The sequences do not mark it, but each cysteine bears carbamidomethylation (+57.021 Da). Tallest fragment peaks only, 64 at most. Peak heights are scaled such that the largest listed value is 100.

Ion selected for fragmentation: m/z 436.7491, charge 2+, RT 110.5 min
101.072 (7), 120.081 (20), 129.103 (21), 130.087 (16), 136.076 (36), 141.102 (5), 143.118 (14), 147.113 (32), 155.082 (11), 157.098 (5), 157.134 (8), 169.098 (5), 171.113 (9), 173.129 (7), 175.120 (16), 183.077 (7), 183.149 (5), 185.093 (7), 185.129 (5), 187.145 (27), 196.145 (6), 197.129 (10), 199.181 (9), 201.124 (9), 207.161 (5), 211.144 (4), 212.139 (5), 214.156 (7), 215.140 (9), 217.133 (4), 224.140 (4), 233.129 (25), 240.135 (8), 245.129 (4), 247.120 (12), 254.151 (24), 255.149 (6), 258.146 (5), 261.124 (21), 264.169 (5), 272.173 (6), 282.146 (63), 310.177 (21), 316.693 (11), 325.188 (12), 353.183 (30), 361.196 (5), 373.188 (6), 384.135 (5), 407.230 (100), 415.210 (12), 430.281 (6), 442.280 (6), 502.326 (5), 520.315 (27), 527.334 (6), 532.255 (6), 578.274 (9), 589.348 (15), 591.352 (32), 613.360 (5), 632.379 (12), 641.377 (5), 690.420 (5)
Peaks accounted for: 147.113 (y1 +K), 310.177 (y2 +Y), 407.230 (y3 +P), 520.315 (y4 +L), 591.352 (y5 +A), 690.420 (y6 +V), 183.077 (b2 +[Gln->pyro-Glu]-QA), 282.146 (b3 +V), 353.183 (b4 +A), 129.103 (y1-H2O), 130.087 (y1-NH3), 155.082 (a2), 254.151 (a3), 325.188 (a4), 143.118 (int. AV-CO), 157.134 (int. AL-CO), 171.113 (int. AV), 183.149 (int. LP-CO), 185.129 (int. AL), 211.144 (int. LP), 233.129 (int. PY-CO), 261.124 (int. PY), 101.072 (Imm-Q), 136.076 (Imm-Y)
Peptide: [Gln->pyro-Glu]-QAVALPYK (confidence 99%)
Modified residues: cyclisation to pyroglutamate on the N-terminus
Molecular formula: C42H65N9O11
Explained intensity: 63%
Bonds covered: 6 of 7
Neutral mass: 871.484 Da

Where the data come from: Taxonomy: Homo sapiens. Recorded for this sample: material: colorectal tissue, microdissected cells (FFPE); clinical group: cancer. The peptides result from digestion with trypsin. Ions fragmented via HCD.